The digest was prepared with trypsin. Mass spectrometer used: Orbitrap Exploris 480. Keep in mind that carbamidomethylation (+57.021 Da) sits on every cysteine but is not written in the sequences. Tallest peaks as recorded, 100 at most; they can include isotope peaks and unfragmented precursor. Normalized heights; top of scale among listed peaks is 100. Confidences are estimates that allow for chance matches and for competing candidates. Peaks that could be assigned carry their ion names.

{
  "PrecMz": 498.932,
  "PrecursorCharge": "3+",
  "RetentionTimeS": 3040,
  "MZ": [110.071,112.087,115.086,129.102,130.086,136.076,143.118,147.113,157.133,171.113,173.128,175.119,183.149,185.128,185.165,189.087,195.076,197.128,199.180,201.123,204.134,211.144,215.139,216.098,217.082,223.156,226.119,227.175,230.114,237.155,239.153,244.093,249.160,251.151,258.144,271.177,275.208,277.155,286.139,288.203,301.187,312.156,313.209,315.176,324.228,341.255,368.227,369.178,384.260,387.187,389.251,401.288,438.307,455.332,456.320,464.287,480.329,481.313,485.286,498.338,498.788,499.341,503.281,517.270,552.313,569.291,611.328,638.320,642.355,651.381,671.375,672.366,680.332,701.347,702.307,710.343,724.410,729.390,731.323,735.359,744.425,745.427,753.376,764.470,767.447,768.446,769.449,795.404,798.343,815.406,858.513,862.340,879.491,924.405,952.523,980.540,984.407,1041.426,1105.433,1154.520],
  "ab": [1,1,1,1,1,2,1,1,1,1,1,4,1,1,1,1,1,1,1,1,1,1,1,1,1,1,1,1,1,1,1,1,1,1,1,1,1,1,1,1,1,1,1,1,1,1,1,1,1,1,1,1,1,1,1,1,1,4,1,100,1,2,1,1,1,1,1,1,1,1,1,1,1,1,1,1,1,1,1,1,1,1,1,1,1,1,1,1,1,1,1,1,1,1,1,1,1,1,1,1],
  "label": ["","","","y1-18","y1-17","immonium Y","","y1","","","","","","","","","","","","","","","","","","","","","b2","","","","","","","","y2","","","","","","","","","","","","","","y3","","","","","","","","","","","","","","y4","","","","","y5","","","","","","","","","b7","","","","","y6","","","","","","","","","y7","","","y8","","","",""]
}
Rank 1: TQDGITDIVYNKK, 99%
Molecular formula: C65H107N17O23
Monoisotopic mass: 1493.7726 Da
Share of listed intensity explained: 6%
Bond coverage: 9 of 12
Precursor neutral mass: 1493.774 Da
Residues whose order the peaks leave open: T1-Q2, D3-I5